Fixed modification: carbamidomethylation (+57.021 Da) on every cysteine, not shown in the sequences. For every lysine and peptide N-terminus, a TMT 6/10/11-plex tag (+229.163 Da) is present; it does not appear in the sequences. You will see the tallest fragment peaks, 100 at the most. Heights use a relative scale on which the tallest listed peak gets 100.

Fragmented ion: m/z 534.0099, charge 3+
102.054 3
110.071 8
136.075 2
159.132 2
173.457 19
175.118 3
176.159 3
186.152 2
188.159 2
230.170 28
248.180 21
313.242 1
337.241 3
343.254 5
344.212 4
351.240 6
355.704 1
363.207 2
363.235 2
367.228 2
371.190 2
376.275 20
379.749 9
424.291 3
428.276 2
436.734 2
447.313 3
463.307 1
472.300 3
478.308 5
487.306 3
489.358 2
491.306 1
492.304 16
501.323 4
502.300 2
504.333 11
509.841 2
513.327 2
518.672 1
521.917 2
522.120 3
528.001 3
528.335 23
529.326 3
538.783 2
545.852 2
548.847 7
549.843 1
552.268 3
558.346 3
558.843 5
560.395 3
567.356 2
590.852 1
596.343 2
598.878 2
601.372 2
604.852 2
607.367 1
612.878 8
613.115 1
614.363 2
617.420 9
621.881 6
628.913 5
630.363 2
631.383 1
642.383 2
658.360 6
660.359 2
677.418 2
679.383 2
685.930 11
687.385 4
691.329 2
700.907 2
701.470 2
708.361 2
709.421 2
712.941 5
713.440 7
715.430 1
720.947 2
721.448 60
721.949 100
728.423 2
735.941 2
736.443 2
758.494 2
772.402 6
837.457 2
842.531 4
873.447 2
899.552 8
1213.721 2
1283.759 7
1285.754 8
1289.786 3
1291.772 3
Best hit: NKGPQLQK
Confidence: very high
Calculated mass: 1599.0077 Da
Bond coverage: 7 of 7
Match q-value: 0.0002
Fragment ions: tag ion (230.17); b(1) (344.21); b(2)^2 (351.24); y(1) (376.28); b(3)^2 (379.75); b(4)^2 (428.28); y(2)-17 (487.31); b(5)^2 (492.30); y(2) (504.33); p-18^3 (528.00); p-17^3 (528.34); b(6)^2 (548.85); b(7)^2 (612.88); y(3) (617.42); y(7)^2 (628.91); b(2) (701.47); b(3) (758.49); y(5) (842.53); y(6) (899.55)

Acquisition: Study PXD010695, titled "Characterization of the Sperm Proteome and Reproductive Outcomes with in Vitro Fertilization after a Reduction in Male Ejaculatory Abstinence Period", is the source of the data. The sample was taken from Homo sapiens. Peptides were generated by digestion with trypsin. Spectra from Orbitrap Fusion, fragmentation method HCD.